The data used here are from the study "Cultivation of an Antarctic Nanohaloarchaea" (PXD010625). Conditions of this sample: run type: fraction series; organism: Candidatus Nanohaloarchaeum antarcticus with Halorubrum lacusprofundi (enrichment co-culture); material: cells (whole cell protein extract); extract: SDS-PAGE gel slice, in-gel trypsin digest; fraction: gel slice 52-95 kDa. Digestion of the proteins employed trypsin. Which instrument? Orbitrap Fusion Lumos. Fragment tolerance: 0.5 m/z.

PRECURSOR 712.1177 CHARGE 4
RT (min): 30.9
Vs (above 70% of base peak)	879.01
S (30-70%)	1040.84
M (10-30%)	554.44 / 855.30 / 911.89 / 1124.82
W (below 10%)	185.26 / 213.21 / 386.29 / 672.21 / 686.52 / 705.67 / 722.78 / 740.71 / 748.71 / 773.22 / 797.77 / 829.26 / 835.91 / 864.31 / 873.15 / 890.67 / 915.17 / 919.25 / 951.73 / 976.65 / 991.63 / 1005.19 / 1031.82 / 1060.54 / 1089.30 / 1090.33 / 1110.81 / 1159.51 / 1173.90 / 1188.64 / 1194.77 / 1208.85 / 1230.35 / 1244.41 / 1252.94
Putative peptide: LVAGDFEREGNLTTGIYRPSDPAPAAK, probability 99%
Molecular formula: C125H197N35O41
Monoisotopic mass: 2844.4406 Da
Error: +0.4 ppm
Share of listed intensity explained: 21%
Bonds covered: 11 of 26
Measured neutral mass: 2844.442 Da
Stretches of unproven order: A3-G4, D5-N11, G15-Y17, R18-S20, P22-A23, P24-K27
Annotated peaks: 554.44: y6, 911.89: y26+++, 185.26: a2, 1089.30: b20++, 386.29: y4, 672.21: y13++, 213.21: b2, 722.78: y14++, 773.22: y15++, 919.25: b17++, 835.91: y23+++, 1188.64: b11